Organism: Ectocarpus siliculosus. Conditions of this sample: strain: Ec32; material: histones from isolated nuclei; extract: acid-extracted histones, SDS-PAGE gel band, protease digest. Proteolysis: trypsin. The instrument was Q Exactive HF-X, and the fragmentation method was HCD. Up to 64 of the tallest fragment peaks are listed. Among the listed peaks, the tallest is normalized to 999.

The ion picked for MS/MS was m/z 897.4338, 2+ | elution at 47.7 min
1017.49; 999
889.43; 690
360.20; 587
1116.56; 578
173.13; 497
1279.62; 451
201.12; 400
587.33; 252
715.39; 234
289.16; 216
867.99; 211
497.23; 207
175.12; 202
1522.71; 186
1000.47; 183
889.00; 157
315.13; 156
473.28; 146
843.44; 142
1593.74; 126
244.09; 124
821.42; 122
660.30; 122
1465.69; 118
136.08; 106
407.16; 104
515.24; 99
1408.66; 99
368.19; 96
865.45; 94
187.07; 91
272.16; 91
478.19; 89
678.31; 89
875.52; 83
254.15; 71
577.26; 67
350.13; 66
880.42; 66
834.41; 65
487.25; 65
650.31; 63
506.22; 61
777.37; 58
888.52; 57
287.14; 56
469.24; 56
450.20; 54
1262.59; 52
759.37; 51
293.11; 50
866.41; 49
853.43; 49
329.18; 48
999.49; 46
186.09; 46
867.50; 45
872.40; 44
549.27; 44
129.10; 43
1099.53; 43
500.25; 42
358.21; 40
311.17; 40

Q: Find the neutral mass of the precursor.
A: Take the m/z, subtract 1.00728, multiply what remains by 2, and you get 1792.853 Da.

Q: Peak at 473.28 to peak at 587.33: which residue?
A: The residue mass of asparagine (N) is 114.04, which matches the gap of 114.05.

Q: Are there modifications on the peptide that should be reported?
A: Yes (propionamide on C10).

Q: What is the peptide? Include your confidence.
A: {"SLAGGEYVQC[+71.0371]QNIANR": "90%"}

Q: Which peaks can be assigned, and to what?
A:
ion	m/z
imm Y	136.08
a2	173.13
y1	175.12
internal AN	186.09
internal GE	187.07
b2	201.12
internal GGE	244.09
b3-H2O	254.15
b3	272.16
y2	289.16
internal EY	293.11
b4-H2O	311.17
internal AGGE	315.13
b4	329.18
internal GEY	350.13
y3	360.20
b5-H2O	368.19
internal GGEY	407.16
y4	473.28
a6	487.25
b6-H2O	497.23
b6	515.24
y5	587.33
a7	650.31
b7-H2O	660.30
b7	678.31
y6	715.39
b8-H2O	759.37
b8	777.37
y7-NH3	872.40
y7	889.43
y8-NH3	1000.47
y8	1017.49
y9-NH3	1099.53
y9	1116.56
y10-NH3	1262.59
y10	1279.62
y11	1408.66
y12	1465.69
y13	1522.71
y14	1593.74

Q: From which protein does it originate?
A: Cation-transporting P-type ATPase N-terminal domain-containing protein (Esi_0016_0197, D7FLP6), residues 1092 to 1107.

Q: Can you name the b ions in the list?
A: b2, b3, b4, b6, b7 and b8.

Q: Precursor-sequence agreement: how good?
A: The error is +0.2 ppm relative to the theoretical m/z of 897.4336.